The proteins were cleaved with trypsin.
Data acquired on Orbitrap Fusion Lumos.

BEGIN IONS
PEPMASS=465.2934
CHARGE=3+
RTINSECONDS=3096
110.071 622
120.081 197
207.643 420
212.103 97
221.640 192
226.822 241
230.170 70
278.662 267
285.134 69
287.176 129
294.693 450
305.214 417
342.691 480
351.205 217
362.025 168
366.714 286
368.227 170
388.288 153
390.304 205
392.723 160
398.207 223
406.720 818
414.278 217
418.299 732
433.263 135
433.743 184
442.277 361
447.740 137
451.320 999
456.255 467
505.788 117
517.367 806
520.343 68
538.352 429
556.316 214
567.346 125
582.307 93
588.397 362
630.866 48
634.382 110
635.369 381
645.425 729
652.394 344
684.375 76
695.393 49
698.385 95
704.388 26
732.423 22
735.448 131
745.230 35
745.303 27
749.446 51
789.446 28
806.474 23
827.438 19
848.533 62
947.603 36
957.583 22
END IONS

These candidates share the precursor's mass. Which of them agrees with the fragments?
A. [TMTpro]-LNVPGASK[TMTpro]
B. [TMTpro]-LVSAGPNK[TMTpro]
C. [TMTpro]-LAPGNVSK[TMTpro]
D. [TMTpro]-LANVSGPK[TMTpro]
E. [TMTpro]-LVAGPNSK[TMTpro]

Chosen: E ([TMTpro]-LVAGPNSK[TMTpro]). b and y ions that find a matching peak: 3 for A, 3 for B, 3 for C, 2 for D and 8 for E.

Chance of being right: 99%
Annotation: 212.103 -> internal PN, 305.214 -> whole tag, 366.714 -> y4-NH3²⁺, 390.304 -> a1, 418.299 -> b1, 451.320 -> y1, 517.367 -> b2, 520.343 -> y2-H2O, 538.352 -> y2, 634.382 -> y3-H2O, 635.369 -> y3-NH3, 645.425 -> b4, 652.394 -> y3, 732.423 -> y4-NH3, 749.446 -> y4, 789.446 -> y5-NH3, 806.474 -> y5
Probably mixed in: [TMTpro]-HNQQVVLFHK[TMTpro] (4+, m/z 465.28): 556.316 -> b2, 684.375 -> b3, 735.448 -> y3, 848.533 -> y4, 947.603 -> y5